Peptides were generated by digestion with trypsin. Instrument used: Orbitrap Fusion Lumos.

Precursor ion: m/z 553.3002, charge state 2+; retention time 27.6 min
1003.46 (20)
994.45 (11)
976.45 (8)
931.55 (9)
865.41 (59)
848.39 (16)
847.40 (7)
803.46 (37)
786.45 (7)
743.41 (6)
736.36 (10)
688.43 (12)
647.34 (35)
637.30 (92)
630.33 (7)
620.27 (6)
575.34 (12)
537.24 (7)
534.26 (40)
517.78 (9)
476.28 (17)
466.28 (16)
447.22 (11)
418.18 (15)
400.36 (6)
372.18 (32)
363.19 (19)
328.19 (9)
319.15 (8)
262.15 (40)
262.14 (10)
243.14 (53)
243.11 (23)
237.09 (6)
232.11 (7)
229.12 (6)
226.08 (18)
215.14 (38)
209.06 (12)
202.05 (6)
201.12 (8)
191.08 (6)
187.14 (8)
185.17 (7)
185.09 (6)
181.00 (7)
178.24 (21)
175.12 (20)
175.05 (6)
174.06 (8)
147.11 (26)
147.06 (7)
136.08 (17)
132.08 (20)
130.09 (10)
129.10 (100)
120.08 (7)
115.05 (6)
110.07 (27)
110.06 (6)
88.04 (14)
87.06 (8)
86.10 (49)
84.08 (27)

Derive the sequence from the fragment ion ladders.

With a charge of 2+, the precursor at m/z 553.3002 amounts to 1104.586 Da as a neutral molecule.

y ions, from the C-terminus, starting at water plus a proton (19.018):
y1 147.11: +128.09 = K
y2 262.14: +115.03 = D
y3 363.19: +101.05 = T
y4 476.28: +113.09 = L/I
y5 575.34: +99.06 = V
y6 688.43: +113.09 = L/I
y7 803.46: +115.03 = D
y8 931.55: +128.09 = K
MH+ exceeds the last y ion by 174.04, corresponding to unidentified residues

b ions: N-terminus first, starting mass one proton (1.007):
b(n) 175.05: +174.04 = unidentified residues
b(n) 418.18: +243.13 = possibly D + K, or R + S (order not shown)
b(n) 630.33: +212.15 = possibly L/I + V (order not shown)
b(n) 743.41: +113.08 = L/I
Delta mass, final b ion to full peptide (MH+ minus water): 344.17 = unidentified residues

From these steps alone: [174.04 Da]KDLVLTDK. Read L as L or I.

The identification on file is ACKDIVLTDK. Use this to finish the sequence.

AC weighs 174.046, for the gap of 174.04.
Calculated mass 1104.585 Da; observed 1104.586 Da.

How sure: confident, 99%
Peak identities: imm K-NH3 84.08, imm L/I 86.10, imm D 88.04, y1-H2O 129.10, y1-NH3 130.09, a2 147.06, y1 147.11, b2 175.05, y2 262.14, int. DIV 328.19, y3 363.19, b4 418.18, y8^2 466.28, y4 476.28, y9^2 517.78, y5 575.34, b6 630.33, y6 688.43, b7 743.41, y7 803.46, y8 931.55